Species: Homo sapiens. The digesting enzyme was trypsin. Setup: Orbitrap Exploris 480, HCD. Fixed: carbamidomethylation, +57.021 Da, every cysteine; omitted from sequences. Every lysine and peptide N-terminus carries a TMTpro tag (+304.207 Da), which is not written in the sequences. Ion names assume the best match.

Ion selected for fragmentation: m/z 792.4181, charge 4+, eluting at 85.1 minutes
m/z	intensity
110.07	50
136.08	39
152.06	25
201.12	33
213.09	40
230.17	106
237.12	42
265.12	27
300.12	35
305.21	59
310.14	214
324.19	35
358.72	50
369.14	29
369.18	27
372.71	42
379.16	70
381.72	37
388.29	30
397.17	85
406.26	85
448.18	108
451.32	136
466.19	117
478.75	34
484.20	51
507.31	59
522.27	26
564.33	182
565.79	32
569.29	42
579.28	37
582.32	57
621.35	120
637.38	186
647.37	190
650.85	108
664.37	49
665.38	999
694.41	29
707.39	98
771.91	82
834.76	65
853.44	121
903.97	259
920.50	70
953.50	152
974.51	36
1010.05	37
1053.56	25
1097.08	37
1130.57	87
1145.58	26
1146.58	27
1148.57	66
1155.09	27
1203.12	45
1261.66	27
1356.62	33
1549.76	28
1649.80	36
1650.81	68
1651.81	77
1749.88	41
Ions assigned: y1 at 451.32 | y3 at 694.41 | y5 at 920.50 | y7++ at 582.32 | y8++ at 650.85 | y9++ at 707.39 | y10++ at 771.91 | y11++ at 853.44 | y11+++ at 569.29 | y12++ at 903.97 | y13++ at 953.50 | y14++ at 1010.05 | y15++ at 1053.56 | y16++ at 1097.08 | y18++ at 1203.12 | y19+++ at 834.76 | b1 at 406.26 | b2 at 507.31 | b3 at 564.33 | b4 at 665.38 | b7 at 974.51 | b9 at 1148.57 | b10 at 1261.66 | y17-H2O++ at 1145.58 | b4-H2O at 647.37 | b9-H2O at 1130.57 | a4 at 637.38 | internal SL at 201.12 | internal PD at 213.09 | internal TY-CO at 237.12 | internal TY at 265.12 | internal PDS at 300.12 | internal PPD at 310.14 | internal PPDS at 397.17 | internal PPDSS at 484.20 | immonium H at 110.07 | immonium Y at 136.08 | intact tag at 305.21
Potential peptides:
  TTGTPPDSSLVTYELHSRPEQDK (0.99)
Molecular formula: C125[13C]14H222N32[15N]4O47
Theoretical neutral mass: 3165.6439 Da
Intensity explained: 75%
Bond coverage: 18 of 22
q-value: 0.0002
Protein match: Dynactin subunit 2 (DCTN2, Q13561)
Residues: 195-217
Observed mass: 3165.643 Da
Residues the ladder does not order: P6-D7, S17-R18, P19-E20, Q21-D22